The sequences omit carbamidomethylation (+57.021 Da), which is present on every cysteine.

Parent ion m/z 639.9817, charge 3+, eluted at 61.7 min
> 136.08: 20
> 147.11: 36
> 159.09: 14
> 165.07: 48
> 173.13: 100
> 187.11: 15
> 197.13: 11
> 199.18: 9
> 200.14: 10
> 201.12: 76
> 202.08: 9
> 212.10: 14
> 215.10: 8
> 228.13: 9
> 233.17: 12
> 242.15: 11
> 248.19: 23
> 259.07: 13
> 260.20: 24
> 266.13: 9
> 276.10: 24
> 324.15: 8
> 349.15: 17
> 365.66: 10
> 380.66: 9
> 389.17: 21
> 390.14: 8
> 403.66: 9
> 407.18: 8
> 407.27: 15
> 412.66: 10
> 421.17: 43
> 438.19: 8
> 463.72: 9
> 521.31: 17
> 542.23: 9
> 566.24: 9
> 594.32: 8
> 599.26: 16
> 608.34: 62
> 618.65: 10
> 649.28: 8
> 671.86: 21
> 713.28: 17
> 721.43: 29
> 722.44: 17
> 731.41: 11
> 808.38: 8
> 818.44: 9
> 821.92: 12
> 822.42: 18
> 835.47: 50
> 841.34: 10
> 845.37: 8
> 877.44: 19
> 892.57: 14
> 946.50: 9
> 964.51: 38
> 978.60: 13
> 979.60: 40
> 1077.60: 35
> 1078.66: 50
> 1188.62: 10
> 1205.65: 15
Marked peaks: y1 (147.11), W immonium (159.09), LS-28 internal (173.13), NL-28 internal (200.14), LS internal (201.12), SN internal (202.08), b2-64 (212.10), NL internal (228.13), QL internal (242.15), b2-17 (259.07), y2 (260.20), HQ internal (266.13), b2 (276.10), WH internal (324.15), SNF internal (349.15), b3 (390.14), y3 (407.27), b6-17(2+) (412.66), b6(2+) (421.17), NWH internal (438.19), y4 (521.31), QNWH internal (566.24), y10-18(2+) (594.32), b9(2+) (599.26), y5 (608.34), precursor-64(3+) (618.65), b5-64 (649.28), y11(2+) (671.86), b5 (713.28), y6 (721.43), y7-17 (818.44), y13(2+) (821.92), y13(2+) isotope (822.42), y7 (835.47), b6 (841.34), y14-17(2+) (877.44), y8-18 (946.50), y8 (964.51), y9 (1077.60), y10-17 (1188.62), y10 (1205.65)
Candidate: M[Oxidation]QNWHQLENLSNFIK
Estimated confidence: high
PTMs: oxidation on M1
Chemical formula: C85H128N24O25S
Monoisotopic mass: 1916.9203 Da
Protein's organism: Homo sapiens
Observed mass: 1916.923 Da

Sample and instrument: The sample comes from Homo sapiens. Conditions of this sample: strain: HCA2-hTert; material: primary fibroblasts; genotype: ATG5 knockout; treatment: heavy SILAC labeling (13C6 Arg, 13C6 Lys); time: 4 days of labeling; medium: SILAC MEM with 15% dialyzed FBS; setting: confluent quiescent culture; fraction: 7. Fragmentation mode: HCD.